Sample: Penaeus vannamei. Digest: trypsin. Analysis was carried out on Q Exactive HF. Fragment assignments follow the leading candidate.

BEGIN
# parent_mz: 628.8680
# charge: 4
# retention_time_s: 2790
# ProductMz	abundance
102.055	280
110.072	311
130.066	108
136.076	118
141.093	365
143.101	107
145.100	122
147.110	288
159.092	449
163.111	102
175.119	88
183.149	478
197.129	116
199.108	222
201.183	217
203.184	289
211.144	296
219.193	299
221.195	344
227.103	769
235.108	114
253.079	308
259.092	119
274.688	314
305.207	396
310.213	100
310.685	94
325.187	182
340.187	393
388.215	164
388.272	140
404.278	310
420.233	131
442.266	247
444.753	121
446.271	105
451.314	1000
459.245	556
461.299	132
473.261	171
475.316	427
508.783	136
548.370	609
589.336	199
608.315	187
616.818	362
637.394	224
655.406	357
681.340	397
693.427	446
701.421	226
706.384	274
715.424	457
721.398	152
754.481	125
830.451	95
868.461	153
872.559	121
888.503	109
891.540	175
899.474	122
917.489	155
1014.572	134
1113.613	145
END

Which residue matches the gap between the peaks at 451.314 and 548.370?
That is a gap of 97.056, so it matches proline (P) (residue mass 97.053).

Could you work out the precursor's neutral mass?
2511.443 Da, i.e. (m/z − 1.00728) × 4.

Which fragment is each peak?
y1 +K(+304.21) = 451.314; y2 +P = 548.370; y2++ = 274.688; y5 +PLN = 872.559; b1 +(+304.21)-V = 404.278; b2 +A = 475.316; b4 +PE = 701.421; b5 +E = 830.451; b6 +S = 917.489; b8 +PV = 1113.613; b6-H2O = 899.474; int PVL = 310.213; int PLN = 325.187; imm E = 102.055

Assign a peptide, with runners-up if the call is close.
(+304.21)-VAPEESPVLLTEAPLNPK(+304.21)
Certainty: high
Runners-up: none

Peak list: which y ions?
y1, y2 and y5.

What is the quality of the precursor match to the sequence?
From the calculated m/z, 628.8675, an error of +0.8 ppm follows.

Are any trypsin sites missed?
Zero missed sites.